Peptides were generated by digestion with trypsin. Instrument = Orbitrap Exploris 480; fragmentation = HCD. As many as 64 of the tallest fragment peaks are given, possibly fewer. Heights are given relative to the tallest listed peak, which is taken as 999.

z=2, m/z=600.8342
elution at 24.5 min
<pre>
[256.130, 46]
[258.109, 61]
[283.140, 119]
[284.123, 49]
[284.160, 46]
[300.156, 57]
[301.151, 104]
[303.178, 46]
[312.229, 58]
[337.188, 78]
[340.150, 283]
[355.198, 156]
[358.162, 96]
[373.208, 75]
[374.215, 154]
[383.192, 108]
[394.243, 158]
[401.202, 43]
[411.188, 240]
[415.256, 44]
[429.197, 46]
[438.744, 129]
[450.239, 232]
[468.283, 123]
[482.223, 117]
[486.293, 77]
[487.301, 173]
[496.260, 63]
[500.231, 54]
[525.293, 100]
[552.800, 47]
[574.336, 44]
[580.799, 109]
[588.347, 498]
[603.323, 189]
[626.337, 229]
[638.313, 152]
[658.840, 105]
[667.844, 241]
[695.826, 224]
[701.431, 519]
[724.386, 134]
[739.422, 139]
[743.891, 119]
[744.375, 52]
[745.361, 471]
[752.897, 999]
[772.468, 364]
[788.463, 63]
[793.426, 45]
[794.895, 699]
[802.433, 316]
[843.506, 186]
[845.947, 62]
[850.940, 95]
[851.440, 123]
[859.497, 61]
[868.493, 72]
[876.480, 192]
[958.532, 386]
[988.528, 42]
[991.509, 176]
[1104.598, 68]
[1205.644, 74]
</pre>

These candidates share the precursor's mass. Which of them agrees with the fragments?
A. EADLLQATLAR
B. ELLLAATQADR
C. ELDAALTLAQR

It is C, ELDAALTLAQR. Matched b and y ion counts: 2 for A, 1 for B and 11 for C.

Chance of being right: 99%
Peak annotations: 303.18 (y2), 374.22 (y3), 487.30 (y4), 588.35 (y5), 701.43 (y6), 772.47 (y7), 843.51 (y8), 958.53 (y9), 358.16 (b3), 429.20 (b4), 500.23 (b5), 340.15 (b3-H2O), 411.19 (b4-H2O), 482.22 (b5-H2O), 401.20 (a4), 258.11 (int. DAA), 300.16 (int. LDA)